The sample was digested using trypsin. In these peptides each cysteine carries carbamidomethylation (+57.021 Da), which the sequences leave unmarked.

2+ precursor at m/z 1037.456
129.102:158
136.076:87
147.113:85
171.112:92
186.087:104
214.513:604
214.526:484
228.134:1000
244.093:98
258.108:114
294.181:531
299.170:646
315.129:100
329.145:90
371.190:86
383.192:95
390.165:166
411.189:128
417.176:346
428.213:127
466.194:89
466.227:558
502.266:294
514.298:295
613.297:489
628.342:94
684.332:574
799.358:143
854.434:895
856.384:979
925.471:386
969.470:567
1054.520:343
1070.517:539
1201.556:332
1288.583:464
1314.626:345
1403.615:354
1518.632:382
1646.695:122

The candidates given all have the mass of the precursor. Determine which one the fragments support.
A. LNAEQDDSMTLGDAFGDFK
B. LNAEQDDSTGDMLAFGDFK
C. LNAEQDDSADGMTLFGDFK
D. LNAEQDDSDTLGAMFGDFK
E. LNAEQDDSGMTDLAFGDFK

Option A: LNAEQDDSMTLGDAFGDFK.

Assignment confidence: 99%
Ion assignments: y1-H2O 129.102, y1 147.113, internal LG 171.112, internal NA 186.087, b2 228.134, internal QD 244.093, internal EQ 258.108, y2 294.181, b3 299.170, internal NAE 315.129, internal AEQ 329.145, b4-NH3 411.189, b4 428.213, y4 466.227, y5 613.297, y6 684.332, y7 799.358, y8 856.384, y9 969.470, y10 1070.517, y11 1201.556, y12 1288.583, y13 1403.615, y14 1518.632, y15 1646.695